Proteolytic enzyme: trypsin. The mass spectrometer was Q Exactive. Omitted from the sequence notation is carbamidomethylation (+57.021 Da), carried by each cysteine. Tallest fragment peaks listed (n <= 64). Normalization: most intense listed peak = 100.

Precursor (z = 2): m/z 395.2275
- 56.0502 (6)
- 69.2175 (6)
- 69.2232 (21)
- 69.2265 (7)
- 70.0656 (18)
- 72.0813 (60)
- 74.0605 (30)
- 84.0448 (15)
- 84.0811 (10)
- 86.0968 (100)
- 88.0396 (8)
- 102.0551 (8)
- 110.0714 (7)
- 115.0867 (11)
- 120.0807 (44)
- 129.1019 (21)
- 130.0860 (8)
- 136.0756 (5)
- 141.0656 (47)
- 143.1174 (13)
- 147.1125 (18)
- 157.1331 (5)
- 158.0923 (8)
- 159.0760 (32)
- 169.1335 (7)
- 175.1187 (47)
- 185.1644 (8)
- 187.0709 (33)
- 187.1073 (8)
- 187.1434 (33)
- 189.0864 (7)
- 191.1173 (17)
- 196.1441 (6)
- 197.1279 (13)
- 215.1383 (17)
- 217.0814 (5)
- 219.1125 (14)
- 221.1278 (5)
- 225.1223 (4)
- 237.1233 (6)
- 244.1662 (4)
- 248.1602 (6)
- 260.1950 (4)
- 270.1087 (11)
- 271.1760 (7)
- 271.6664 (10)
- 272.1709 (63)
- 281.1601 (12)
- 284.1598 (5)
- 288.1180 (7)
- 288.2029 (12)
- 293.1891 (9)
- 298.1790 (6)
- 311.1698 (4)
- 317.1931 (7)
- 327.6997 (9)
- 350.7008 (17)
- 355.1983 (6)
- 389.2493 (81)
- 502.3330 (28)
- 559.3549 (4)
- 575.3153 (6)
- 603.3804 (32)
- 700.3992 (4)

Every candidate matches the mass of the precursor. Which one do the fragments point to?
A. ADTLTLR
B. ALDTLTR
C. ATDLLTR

A; ADTLTLR. Match counts for b and y ions: 7 for A, 2 for B and 4 for C.

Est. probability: 99%
Peak labels: 74.06 imm(T), 86.10 imm(L/I), 88.04 imm(D), 158.09 y_1-NH3, 159.08 a_2, 175.12 y_1, 187.07 b_2, 270.11 b_3-H2O, 271.18 y_2-NH3, 288.12 b_3, 288.20 y_2, 293.19 y_5-H2O^2+, 350.70 y_6-H2O^2+, 389.25 y_3, 502.33 y_4, 603.38 y_5, 700.40 y_6-H2O